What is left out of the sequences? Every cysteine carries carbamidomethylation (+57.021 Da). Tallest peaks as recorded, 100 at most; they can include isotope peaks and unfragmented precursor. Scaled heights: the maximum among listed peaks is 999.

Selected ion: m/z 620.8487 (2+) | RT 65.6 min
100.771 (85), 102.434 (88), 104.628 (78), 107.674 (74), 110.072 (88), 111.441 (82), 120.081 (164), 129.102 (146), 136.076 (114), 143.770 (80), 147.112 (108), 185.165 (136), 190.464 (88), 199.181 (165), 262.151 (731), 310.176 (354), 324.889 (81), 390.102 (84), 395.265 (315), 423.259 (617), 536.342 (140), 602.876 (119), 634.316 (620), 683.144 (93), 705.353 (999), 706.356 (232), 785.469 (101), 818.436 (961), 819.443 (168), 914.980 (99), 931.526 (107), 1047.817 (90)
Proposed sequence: Q(-17.03)VVILASGLDSR [0.40]
Fragment ions: 262.151 y2, 310.176 b3, 395.265 a4, 423.259 b4, 536.342 b5, 634.316 y6, 705.353 y7, 706.356 y7 iso1, 818.436 y8, 819.443 y8 iso1, 931.526 y9

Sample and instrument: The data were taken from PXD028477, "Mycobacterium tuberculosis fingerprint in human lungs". The study covers Homo sapiens and Mycobacterium tuberculosis H37Rv. The sample: material: exhaled breath condensate; extract: total protein, trypsin digest. Cleaved with trypsin. Measurements were performed with Q Exactive HF-X as the instrument.